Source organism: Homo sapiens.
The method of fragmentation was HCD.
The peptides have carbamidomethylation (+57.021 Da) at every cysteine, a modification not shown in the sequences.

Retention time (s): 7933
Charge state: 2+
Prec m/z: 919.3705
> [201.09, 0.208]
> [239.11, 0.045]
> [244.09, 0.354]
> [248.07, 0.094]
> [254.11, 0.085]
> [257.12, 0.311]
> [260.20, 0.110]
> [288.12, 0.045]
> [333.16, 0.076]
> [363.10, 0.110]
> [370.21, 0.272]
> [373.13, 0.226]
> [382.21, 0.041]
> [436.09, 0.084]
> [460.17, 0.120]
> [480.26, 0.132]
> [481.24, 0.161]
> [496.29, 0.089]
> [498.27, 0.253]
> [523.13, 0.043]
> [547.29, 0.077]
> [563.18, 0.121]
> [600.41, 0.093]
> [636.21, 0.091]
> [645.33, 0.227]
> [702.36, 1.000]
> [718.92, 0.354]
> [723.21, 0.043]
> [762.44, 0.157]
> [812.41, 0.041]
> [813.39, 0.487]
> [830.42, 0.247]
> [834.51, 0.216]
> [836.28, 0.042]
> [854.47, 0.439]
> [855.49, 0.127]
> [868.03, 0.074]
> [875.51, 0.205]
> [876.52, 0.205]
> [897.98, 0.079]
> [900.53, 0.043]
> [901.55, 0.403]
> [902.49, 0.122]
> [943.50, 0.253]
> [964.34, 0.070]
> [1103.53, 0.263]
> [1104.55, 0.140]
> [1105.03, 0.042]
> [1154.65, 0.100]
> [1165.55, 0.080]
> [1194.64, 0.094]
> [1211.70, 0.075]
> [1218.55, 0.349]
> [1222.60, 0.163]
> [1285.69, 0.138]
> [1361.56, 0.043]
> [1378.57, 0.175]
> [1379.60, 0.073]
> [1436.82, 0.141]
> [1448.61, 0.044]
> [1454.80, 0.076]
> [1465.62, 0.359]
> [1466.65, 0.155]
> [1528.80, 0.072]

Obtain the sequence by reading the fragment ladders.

The precursor, m/z 919.3705 with charge state 2+, has neutral mass 1836.726 Da.

Reading from the C-terminal end, the y series starts at water plus a proton (19.018):
y2 257.12: +238.10 = a gap that could be H + T
y3 370.21: +113.09 = L/I
y4 498.27: +128.06 = Q
y5 645.33: +147.06 = F
y6 702.36: +57.03 = G
y7 830.42: +128.06 = Q
y8 943.50: +113.08 = L/I
y9 1103.53: +160.03 = C(+57.02)
y10 1218.55: +115.02 = D
y11 1378.57: +160.02 = C(+57.02)
Taking the last y ion from MH+ leaves 459.16 = a gap that this step does not resolve

b ladder, read from the N-terminal end, beginning with a proton (1.007):
b2 244.09: +243.08 = a gap that could be D + Q, or E + N, or G + W
b3 373.13: +129.04 = E
b4 460.17: +87.04 = S

Combined: [243.08]ESCDCLQGFQL[238.10]. These steps give only the mass of each gap. Each L may be isoleucine.

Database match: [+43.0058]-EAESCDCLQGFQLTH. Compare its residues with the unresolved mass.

[+43.0058]-EA accounts for the 243.08 gap (calc. 243.086).
TH accounts for the 238.10 gap (calc. 238.107).
The whole peptide comes to 1836.741 Da, against 1836.726 measured.

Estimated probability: 90%
Ion assignments: 702.36 [y6], 813.39 [y7-NH3], 1465.62 [y12], 244.09 [b2], 1218.55 [y10], 257.12 [y2], 370.21 [y3], 1103.53 [y9], 498.27 [y4], 943.50 [y8], 830.42 [y7], 645.33 [y5], 373.13 [b3], 201.09 [internal AE], 1378.57 [y11], 481.24 [y4-NH3], 480.26 [y4-H2O], 460.17 [b4], 363.10 [internal SCD], 248.07 [internal SC], 436.09 [internal CDC], 333.16 [internal QGF], 239.11 [y2-H2O], 288.12 [internal AES], 1448.61 [y12-NH3], 1361.56 [y11-NH3], 523.13 [internal SCDC], 812.41 [y7-H2O]